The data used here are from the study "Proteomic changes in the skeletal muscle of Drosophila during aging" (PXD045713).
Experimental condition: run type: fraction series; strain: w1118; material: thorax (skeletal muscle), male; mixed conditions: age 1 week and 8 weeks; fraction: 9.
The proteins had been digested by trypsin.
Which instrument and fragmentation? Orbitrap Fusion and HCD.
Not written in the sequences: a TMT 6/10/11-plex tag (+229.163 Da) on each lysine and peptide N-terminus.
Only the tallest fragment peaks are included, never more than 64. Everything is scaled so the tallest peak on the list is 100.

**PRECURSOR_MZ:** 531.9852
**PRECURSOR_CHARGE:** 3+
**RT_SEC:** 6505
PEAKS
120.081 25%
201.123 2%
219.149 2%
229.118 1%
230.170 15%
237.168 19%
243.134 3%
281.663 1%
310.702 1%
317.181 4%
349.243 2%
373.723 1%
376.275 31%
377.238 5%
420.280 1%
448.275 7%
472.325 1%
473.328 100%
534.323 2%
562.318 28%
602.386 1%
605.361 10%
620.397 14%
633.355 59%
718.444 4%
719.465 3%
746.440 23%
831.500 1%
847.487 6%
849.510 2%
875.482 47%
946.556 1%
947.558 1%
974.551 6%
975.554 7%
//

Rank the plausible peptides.
FANALEVFPK - very strong

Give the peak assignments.
120.081 immonium F, 201.123 internal-EV-CO, 229.118 internal-EV, 230.170 whole tag, 237.168 y2++, 243.134 internal-LE, 310.702 y3++, 349.243 a1+, 376.275 y1+, 377.238 b1+, 420.280 a2+, 448.275 b2+, 473.328 y2+, 534.323 a3+, 562.318 b3+, 602.386 y3-H2O+, 605.361 a4+, 620.397 y3+, 633.355 b4+, 718.444 a5+, 719.465 y4+, 746.440 b5+, 847.487 a6+, 875.482 b6+, 946.556 a7+, 947.558 a7+ iso1, 974.551 b7+, 975.554 b7+ iso1

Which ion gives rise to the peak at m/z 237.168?
That peak, m/z 237.168, is y2++: the last 2 residues (PK), charge 2+.

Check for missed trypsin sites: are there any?
None present.

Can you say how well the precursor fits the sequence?
Calc. m/z 531.9850, error +0.4 ppm.

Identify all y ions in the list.
y1, y2, y3 and y4.